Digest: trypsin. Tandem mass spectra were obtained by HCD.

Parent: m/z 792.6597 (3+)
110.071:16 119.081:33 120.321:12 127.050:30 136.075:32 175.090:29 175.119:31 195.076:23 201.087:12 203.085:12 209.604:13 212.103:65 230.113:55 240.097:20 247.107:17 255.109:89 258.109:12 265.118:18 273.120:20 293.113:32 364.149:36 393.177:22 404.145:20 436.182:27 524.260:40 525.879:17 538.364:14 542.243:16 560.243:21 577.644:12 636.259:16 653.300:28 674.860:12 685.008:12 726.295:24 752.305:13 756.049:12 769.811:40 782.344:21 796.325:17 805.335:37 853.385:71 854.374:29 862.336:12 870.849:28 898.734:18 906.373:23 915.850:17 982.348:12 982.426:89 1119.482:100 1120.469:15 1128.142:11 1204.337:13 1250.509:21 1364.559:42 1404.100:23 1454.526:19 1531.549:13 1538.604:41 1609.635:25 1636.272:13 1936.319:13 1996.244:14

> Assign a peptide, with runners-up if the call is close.
(carb)-TQYEAMASSNMHEAEEWYR [99%]

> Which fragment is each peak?
mz,ion
110.071,immonium H
136.075,immonium Y
175.090,int AM-CO
175.119,y1
201.087,int EA
203.085,int AM
255.109,b2-H2O
265.118,int YE-CO
273.120,b2
293.113,int YE
364.149,int YEA
436.182,b3
524.260,y3
560.243,y8++
636.259,b5
653.300,y4
726.295,y11++
769.811,y12++
782.344,y5
796.325,y13-H2O++
805.335,y13++
853.385,y6
862.336,b15++
870.849,y14++
906.373,y15++
982.426,y7
1119.482,y8
1250.509,y9
1364.559,y10
1538.604,y12

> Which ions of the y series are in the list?
y1, y3, y4, y5, y6, y7, y8, y9, y10, y11, y12, y13, y14 and y15.